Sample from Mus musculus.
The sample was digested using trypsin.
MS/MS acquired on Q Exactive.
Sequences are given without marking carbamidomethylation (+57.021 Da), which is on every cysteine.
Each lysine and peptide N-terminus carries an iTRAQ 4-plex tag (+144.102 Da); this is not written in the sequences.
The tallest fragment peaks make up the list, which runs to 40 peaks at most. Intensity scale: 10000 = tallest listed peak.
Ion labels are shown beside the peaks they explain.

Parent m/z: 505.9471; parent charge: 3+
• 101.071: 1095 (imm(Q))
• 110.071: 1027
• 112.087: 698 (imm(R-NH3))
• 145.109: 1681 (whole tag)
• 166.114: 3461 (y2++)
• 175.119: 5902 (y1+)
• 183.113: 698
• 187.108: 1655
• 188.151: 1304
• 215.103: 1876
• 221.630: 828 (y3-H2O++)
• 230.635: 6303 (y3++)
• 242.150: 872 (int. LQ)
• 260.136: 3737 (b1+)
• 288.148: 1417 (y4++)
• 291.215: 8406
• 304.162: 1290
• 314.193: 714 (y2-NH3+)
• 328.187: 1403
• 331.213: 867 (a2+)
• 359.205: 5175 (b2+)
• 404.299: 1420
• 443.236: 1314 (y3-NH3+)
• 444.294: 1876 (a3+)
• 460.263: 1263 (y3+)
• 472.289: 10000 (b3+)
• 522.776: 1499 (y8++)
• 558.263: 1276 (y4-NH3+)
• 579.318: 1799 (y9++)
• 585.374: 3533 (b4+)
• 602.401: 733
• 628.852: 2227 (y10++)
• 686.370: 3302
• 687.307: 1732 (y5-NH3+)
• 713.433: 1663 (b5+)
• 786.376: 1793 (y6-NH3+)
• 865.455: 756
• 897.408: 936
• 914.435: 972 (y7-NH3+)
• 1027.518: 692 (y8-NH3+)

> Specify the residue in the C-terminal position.
That is arginine (R).

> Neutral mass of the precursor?
1514.819 Da = 3 × (m/z − 1.00728).

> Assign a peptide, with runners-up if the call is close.
DVLLQVEDERR (confidence 99%)

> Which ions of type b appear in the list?
b1, b2, b3, b4 and b5.

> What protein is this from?
Myosin-9 (Myh9, Q8VDD5), residues 1846 to 1856.

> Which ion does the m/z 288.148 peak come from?
m/z 288.148, ion y4++, the last 4 residues (DERR), charge 2+.

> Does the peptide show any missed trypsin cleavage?
missed=1; after R10.